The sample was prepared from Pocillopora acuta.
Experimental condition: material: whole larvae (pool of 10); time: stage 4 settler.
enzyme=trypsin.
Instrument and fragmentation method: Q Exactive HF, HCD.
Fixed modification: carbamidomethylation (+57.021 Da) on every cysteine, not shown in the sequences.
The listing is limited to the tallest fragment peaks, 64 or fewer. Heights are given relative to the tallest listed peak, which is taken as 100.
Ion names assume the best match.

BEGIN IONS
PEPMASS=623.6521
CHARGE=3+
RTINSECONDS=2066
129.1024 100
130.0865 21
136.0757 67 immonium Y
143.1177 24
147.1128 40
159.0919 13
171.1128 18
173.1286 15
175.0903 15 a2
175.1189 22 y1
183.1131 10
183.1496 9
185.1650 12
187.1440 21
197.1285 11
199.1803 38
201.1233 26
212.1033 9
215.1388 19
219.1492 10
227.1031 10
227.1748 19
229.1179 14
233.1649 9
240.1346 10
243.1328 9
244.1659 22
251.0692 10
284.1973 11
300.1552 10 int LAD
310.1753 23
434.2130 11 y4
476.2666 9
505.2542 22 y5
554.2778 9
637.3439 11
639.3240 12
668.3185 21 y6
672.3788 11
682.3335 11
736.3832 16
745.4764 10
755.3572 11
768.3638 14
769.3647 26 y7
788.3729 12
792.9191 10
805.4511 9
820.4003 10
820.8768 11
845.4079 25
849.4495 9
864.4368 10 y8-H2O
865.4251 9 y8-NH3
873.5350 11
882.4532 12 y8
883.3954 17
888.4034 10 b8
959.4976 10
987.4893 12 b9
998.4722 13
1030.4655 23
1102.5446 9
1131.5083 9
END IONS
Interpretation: AMELADKEVLTYAAGMR (90%)
Modifications: none
Calculated mass: 1867.9172 Da
Mass error: +9.2 ppm
Intensity explained: 23%
Bond coverage: 7 of 16
Residues the ladder does not order: A1-E8, A14-M16